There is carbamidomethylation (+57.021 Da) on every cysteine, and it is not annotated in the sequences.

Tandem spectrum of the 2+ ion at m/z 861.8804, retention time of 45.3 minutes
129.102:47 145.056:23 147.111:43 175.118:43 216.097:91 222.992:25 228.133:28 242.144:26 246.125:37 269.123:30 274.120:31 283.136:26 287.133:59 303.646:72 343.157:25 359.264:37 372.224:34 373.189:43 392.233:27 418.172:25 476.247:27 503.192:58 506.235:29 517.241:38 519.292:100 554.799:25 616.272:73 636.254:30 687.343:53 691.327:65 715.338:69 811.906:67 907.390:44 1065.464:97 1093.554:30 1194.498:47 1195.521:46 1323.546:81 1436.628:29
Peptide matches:
1. SAGALEEGTSEGQ(+0.98)LCGR: 65%
Peak assignments: 175.118 -> y1 +R | 691.327 -> y6 | 907.390 -> y8 +SE | 1065.464 -> y10 +GT | 1194.498 -> y11 +E | 1323.546 -> y12 +E | 1436.628 -> y13 +L | 216.097 -> b3 +SAG | 287.133 -> b4 +A | 269.123 -> b4-H2O

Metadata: The study's record names Caenorhabditis elegans and Homo sapiens. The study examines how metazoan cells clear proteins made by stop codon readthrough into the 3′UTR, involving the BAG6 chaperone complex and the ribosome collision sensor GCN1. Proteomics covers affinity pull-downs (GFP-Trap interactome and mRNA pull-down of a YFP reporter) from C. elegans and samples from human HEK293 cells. Protease for the digest: trypsin. MS2 spectra: HCD, acquired on Q Exactive HF.